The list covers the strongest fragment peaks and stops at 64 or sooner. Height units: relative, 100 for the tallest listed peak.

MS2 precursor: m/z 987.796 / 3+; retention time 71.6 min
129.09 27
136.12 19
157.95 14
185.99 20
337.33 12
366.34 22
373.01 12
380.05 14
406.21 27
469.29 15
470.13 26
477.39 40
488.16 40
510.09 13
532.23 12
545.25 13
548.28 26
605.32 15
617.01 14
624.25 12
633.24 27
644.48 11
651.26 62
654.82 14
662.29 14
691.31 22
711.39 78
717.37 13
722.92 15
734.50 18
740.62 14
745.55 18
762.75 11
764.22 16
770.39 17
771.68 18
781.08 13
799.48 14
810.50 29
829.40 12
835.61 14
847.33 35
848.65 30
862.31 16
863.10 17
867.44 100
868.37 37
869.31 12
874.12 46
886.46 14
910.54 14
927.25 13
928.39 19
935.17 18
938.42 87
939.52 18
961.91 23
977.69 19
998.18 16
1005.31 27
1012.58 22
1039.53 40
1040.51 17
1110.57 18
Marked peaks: 406.21 = y3 | 477.39 = y4 | 548.28 = y5 | 711.39 = y6 | 810.50 = y7 | 867.44 = y8 | 938.42 = y9 | 1039.53 = y10 | 1110.57 = y11 | 488.16 = b5 | 651.26 = b6 | 847.33 = b8 | 961.91 = b21^2 | 1012.58 = b22^2 | 129.09 = y1-H2O | 633.24 = b6-H2O | 829.40 = b8-H2O | 136.12 = imm(Y) | 868.37 = y8 isotope | 939.52 = y9 isotope | 1040.51 = y10 isotope
Interpretation: LGDSDYPVSAGSGGQFGAANATAGVYAAC(cam)VK (0.90)
Mods: carbamidomethylation on C29; Formula: C127H193N35O45S; Monoisotopic mass: 2960.3611 Da; Order not fixed by the main ion series: L1-D5, P7-V8, S9-N20, C29-K31

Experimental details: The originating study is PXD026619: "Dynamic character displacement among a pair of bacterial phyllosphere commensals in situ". Species listed for the study: Rhizobium sp. Leaf68 and Sphingomonas sp. Leaf257. The proteins were cleaved with trypsin. The instrument was Orbitrap Fusion, and the fragmentation method was HCD. Fragment tolerance: 0.5 m/z.